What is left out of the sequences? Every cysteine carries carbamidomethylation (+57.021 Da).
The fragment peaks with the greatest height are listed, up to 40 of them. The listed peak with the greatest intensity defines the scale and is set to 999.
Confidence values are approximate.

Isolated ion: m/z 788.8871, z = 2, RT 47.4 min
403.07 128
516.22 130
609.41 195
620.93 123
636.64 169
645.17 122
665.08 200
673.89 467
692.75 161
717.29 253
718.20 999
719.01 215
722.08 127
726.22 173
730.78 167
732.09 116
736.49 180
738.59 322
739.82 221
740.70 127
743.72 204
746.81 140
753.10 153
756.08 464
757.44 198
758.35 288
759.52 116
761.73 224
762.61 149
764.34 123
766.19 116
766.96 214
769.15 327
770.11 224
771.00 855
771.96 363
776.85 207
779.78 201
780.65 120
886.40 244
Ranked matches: {"TEEDSEKIEIVER": "99%"}
Formula: C65H109N17O28
Calculated mass: 1575.7628 Da
Precursor mass error: -2.0 ppm
Observed mass: 1575.760 Da
Marked peaks: y3 at 403.07, y4 at 516.22, y10^2 at 609.41, y5 at 645.17, y11^2 at 673.89, y12^2 at 738.59, y6 at 758.35, y6 M+1 at 759.52, p-H2O^2 at 779.78, y7 at 886.40

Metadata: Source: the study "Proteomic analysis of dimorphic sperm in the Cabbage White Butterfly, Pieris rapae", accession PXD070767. The sample analysed here came from Pieris rapae rapae. The study characterizes the sperm proteome of the Cabbage White butterfly, comparing fertilizing eupyrene sperm with anucleate apyrene sperm. Sperm morphs were separated by panning from wild-caught adult males, pooled three males per biological replicate (six per morph), and analyzed label-free with technical replicates. Experimental condition: health: wild-caught adult male. Proteins were proteolysed with trypsin. Data were collected with CID fragmentation on Orbitrap Fusion Lumos. Low-resolution MS/MS; allow 0.5 m/z on fragment masses.